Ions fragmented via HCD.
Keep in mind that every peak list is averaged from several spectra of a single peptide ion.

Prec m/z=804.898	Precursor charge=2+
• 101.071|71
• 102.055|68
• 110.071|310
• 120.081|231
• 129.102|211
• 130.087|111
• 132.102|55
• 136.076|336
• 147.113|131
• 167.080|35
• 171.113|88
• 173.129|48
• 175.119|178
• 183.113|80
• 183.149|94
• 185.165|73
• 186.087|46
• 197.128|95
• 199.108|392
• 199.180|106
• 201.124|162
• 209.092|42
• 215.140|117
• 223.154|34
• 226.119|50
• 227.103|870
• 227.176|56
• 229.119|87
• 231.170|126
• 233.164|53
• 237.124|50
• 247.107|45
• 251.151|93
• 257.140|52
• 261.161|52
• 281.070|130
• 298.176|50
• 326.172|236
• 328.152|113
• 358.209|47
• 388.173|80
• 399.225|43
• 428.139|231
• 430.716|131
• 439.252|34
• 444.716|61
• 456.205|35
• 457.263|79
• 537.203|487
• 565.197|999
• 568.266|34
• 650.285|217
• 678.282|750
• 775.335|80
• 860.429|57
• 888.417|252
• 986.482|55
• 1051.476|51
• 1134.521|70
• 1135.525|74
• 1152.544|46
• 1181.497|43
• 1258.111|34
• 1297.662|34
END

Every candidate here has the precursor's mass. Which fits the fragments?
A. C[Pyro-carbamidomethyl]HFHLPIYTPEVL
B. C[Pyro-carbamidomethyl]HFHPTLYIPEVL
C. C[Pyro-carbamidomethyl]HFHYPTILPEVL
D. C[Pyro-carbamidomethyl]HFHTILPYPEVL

A, that is, C[Pyro-carbamidomethyl]HFHLPIYTPEVL.

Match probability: 99%
Explained peaks:
immonium E: 102.055
immonium H: 110.071
immonium F: 120.081
y1: 132.102
immonium Y: 136.076
int TP-28: 171.113
int TP: 199.108
int EV-28: 201.124
int PE-18: 209.092
int HL-28: 223.154
int PE: 227.103
int EV: 229.119
y2: 231.170
int HL: 251.151
b2: 281.070
int PEV: 326.172
int TPE: 328.152
b6^2: 388.173
b3: 428.139
y4-18: 439.252
b7^2: 444.716
y4: 457.263
a4: 537.203
b4: 565.197
a5: 650.285
b5: 678.282
b6: 775.335
a7: 860.429
b7: 888.417
b8: 1051.476
b9-18: 1134.521
b9-18 isotope: 1135.525